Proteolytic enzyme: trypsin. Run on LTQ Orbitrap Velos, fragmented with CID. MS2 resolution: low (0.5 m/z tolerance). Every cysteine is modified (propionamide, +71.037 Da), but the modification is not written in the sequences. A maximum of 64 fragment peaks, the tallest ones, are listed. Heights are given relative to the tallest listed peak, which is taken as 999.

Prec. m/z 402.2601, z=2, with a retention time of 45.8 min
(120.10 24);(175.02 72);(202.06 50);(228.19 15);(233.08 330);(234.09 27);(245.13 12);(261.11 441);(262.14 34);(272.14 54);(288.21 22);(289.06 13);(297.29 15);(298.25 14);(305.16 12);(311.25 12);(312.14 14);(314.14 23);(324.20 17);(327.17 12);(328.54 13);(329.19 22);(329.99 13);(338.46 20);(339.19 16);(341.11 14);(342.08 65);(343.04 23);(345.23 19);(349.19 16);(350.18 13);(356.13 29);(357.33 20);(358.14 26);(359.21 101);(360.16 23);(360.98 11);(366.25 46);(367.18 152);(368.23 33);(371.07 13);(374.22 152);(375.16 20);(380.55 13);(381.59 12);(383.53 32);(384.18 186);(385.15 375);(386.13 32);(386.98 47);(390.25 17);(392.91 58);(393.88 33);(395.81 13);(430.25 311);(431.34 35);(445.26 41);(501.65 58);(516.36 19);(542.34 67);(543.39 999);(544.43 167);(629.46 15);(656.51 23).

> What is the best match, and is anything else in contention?
1) FLIAAIR (98%)

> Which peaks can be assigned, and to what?
175.02 y1; 288.21 y2; 359.21 y3; 430.25 y4; 543.39 y5; 272.14 y5²⁺; 656.51 y6; 261.11 b2; 374.22 b3; 445.26 b4; 356.13 b3-H2O; 233.08 a2; 360.16 y3 M+1; 375.16 b3 M+1; 431.34 y4 M+1; 544.43 y5 M+1